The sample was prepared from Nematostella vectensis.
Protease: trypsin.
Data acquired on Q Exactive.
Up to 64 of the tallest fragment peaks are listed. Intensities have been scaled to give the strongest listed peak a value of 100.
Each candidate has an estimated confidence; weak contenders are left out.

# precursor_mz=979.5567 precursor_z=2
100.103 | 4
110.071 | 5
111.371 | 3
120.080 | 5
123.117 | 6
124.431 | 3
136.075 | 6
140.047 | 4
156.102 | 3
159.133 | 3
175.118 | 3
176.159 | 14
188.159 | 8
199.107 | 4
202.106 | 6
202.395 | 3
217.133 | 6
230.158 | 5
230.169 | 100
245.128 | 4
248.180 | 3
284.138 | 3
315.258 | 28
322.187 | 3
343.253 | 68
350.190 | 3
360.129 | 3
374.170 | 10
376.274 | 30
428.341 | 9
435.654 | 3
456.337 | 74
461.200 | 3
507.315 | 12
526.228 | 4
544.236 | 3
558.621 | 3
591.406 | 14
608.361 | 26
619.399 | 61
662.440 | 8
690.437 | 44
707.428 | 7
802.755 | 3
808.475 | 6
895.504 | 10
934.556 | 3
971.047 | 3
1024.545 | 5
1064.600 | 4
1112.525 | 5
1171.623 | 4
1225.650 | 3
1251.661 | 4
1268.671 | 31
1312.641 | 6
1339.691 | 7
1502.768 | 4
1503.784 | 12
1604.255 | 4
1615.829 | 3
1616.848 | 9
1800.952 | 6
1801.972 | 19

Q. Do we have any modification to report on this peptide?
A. Yes, list a TMT 6/10/11-plex tag on the N-terminus and a TMT 6/10/11-plex tag on K13.

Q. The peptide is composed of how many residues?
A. 13 residues in total.

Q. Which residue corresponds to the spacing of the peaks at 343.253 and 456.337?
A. The residue mass of leucine or isoleucine (L/I) is 113.084, which matches the gap of 113.084.

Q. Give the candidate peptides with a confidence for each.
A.
1) (+229.16)-LLYAPFESTVTMK(+229.16) (99%)

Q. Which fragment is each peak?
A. 120.080 (Imm-F), 136.075 (Imm-Y), 217.133 (int. PF-28), 230.169 (cleaved tag), 245.128 (int. PF), 315.258 (a1), 343.253 (b1), 374.170 (int. PFE), 376.274 (y1), 428.341 (a2), 456.337 (b2), 461.200 (int. PFES), 507.315 (y2), 591.406 (a3), 608.361 (y3), 619.399 (b3), 662.440 (a4), 690.437 (b4), 707.428 (y4), 808.475 (y5), 895.504 (y6), 934.556 (b6), 971.047 (parent-17^2+), 1024.545 (y7), 1171.623 (y8), 1268.671 (y9), 1502.768 (y11)

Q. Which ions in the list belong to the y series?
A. y1, y2, y3, y4, y5, y6, y7, y8, y9 and y11.

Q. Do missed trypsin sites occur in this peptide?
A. No.

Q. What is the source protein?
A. Pyruvate carboxylase (NEMVEDRAFT_v1g178585, A7RIZ1), residues 861 to 873; it is shared, with other genes numbering 1.

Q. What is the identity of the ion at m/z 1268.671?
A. m/z 1268.671 is identified as y9, representing the last 9 residues (PFESTVTMK), charge 1+.